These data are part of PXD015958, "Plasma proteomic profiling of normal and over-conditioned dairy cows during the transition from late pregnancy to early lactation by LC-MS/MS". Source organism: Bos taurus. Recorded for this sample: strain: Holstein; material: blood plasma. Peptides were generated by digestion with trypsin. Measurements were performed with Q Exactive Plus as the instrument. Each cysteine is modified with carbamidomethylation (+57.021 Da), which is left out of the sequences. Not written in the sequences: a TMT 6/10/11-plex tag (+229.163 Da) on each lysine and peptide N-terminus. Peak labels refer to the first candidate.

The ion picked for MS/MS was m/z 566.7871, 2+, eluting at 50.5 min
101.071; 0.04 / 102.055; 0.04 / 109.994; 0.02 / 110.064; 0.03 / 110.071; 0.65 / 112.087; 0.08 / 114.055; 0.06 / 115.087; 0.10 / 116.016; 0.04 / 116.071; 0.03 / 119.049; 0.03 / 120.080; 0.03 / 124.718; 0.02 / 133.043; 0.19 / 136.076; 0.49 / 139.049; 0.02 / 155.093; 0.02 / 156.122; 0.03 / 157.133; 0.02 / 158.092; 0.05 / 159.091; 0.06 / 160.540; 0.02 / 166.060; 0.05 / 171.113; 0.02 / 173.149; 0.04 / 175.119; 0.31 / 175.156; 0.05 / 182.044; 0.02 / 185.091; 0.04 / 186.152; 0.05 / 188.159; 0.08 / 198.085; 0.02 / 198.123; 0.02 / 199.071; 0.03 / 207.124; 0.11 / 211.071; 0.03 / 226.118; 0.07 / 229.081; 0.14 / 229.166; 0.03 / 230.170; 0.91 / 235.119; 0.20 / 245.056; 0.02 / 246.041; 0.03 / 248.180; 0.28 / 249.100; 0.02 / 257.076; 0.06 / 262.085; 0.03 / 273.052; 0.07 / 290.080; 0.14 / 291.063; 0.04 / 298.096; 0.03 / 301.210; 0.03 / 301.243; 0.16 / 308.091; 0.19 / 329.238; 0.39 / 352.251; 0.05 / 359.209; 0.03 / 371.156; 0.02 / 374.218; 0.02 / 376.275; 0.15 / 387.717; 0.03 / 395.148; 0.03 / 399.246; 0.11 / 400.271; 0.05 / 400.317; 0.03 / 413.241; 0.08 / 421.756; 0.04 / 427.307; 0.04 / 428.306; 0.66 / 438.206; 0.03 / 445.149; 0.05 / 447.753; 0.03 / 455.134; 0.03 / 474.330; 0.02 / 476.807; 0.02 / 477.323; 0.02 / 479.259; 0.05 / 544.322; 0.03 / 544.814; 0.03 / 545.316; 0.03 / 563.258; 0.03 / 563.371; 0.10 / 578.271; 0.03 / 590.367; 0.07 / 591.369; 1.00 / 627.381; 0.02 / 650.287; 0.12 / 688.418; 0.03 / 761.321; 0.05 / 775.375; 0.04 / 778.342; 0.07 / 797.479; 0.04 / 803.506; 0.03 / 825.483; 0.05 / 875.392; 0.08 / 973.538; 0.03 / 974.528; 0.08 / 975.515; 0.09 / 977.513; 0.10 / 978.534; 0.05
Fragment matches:
102.055,imm(E)
110.071,imm(H)
133.043,imm(C(cam))
136.076,imm(Y)
207.124,int. PH-CO
230.170,tag ion
235.119,int. PH
290.080,y2-H2O
298.096,int. HC
301.243,a1
308.091,y2
329.238,b1
395.148,int. PHC
413.241,b5^2
428.306,b2
445.149,y3
563.371,a3
591.369,b3
688.418,b4
825.483,b5
Sequence: VVYPHCE (confidence 85%)
Chemical formula: C48[13C]4H78N11[15N]O14S
Monoisotopic mass: 1131.5586 Da
Matched intensity: 57%
Protein: Sushi domain-containing protein (LOC519737, A0A3Q1LSC6)
Position in protein: 272-278
Protein's organism: Bos taurus
Precursor neutral mass: 1131.560 Da